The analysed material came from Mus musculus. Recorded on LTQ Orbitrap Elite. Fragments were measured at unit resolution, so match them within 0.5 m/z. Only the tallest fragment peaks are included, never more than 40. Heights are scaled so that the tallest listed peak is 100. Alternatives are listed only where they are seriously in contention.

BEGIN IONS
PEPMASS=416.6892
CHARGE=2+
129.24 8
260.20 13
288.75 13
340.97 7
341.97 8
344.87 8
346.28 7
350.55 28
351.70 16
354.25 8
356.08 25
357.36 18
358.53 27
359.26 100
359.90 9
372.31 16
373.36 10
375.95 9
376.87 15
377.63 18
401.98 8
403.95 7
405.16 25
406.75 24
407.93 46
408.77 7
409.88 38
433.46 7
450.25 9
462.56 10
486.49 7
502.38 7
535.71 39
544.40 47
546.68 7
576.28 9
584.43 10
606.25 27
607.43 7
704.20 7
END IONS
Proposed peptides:
* QGAGC[Carbamidomethyl]PSR	fairly confident
Mods: carbamidomethylation on C5 | Precursor error: -2.3 ppm | Explained intensity: 26% | Bonds covered: 4 of 7 | From protein: Peroxidasin homolog (Pxdn, Q3UQ28) | Location: 29-36 | Taxon: Mus musculus
Peak annotations: 260.20 y4^2, 288.75 y5^2, 359.26 y3, 407.93 prec-H2O^2, 576.28 y5, 704.20 y7